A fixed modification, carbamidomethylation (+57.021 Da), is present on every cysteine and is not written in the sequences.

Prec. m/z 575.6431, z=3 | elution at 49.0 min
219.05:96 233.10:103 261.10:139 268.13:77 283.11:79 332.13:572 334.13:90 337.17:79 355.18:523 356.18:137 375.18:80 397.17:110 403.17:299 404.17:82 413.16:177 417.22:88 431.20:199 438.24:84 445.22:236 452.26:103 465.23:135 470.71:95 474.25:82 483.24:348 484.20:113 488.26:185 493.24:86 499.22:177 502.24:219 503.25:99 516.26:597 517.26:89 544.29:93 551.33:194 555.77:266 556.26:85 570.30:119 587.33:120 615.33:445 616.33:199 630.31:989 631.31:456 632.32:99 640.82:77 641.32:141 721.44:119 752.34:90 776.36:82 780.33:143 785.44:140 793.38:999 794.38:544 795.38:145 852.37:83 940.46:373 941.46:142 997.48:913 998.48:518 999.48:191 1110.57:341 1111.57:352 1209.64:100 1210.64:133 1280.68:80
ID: LAM(ox)IAVLGFYFQHAK (99%)
Formula: C83H125N19O19S | Mass error: -2.6 ppm | Bonds covered: 10 of 14 | Protein match: Chloroplast light-harvesting complex I protein (Lhca9, A8HPE0) | Neutral mass: 1723.907 Da | Order not fixed by the main ion series: L1-M3, H13-K15
Fragment assignments: 355.18 y3 | 483.24 y4 | 630.31 y5 | 793.38 y6 | 397.17 y6++ | 940.46 y7 | 470.71 y7++ | 997.48 y8 | 499.22 y8++ | 1110.57 y9 | 555.77 y9++ | 1209.64 y10 | 1280.68 y11 | 641.32 y11++ | 332.13 b3 | 445.22 b4 | 516.26 b5 | 615.33 b6 | 785.44 b8 | 337.17 y3-H2O | 776.36 y6-NH3 | 417.22 a4 | 488.26 a5 | 587.33 a6 | 465.23 y4-H2O or y12+++ | 356.18 y3 isotope | 484.20 y4 isotope | 517.26 b5 isotope | 616.33 b6 isotope | 631.31 y5 isotope | 794.38 y6 isotope | 941.46 y7 isotope | 998.48 y8 isotope

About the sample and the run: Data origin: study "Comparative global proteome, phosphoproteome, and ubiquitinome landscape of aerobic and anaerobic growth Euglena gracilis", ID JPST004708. The sample is from Euglena gracilis. Experimental condition: strain: NIES-48; material: cells; treatment: anaerobic (sealed, dark, no shaking, 2 days); medium: nitrogen-free modified Cramer-Myers medium pH 3.5; extract: K-epsilon-GG ubiquitin remnant peptide enrichment; method: timsTOF HT, 60 min gradient, DDA. Digestion of the proteins employed trypsin. The fragment scans are low resolution (about ±0.5 m/z).